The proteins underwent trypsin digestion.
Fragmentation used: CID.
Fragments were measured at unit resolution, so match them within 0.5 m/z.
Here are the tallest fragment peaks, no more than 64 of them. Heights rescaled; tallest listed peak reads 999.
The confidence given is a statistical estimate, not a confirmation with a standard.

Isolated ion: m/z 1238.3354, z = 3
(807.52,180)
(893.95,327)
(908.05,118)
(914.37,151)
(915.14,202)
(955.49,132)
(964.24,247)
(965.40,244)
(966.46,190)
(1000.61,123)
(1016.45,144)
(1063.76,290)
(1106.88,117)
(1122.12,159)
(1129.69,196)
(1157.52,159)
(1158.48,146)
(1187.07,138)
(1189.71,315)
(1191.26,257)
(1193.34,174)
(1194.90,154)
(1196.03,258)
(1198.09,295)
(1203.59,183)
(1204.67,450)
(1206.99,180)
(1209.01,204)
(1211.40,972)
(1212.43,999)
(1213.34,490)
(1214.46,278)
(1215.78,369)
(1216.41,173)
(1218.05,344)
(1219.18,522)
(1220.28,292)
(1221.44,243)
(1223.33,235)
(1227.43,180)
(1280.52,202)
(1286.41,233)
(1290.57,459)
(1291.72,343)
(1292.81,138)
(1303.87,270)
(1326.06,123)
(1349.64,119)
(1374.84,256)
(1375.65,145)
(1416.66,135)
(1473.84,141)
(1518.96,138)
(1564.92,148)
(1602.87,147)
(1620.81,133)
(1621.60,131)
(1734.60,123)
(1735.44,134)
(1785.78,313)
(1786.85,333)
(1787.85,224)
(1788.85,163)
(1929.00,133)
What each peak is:
b15++ 807.52
y16++ 893.95
b17++ 914.37
b18++ 964.24
y9 1016.45
y20++ 1106.88
y10 1129.69
y22++ 1212.43
b23-H2O++ 1219.18
b12 1290.57
b12 iso1 1291.72
y24++ 1326.06
b25++ 1349.64
y25++ 1374.84
y13 1416.66
b30++ 1620.81
b32++ 1734.60
Call: ASHIQLDSLPEVPLLVDVPC[Carbamidomethyl]LSAQ[Deamidated]LDDSILNIVK - 80%; else other - 20%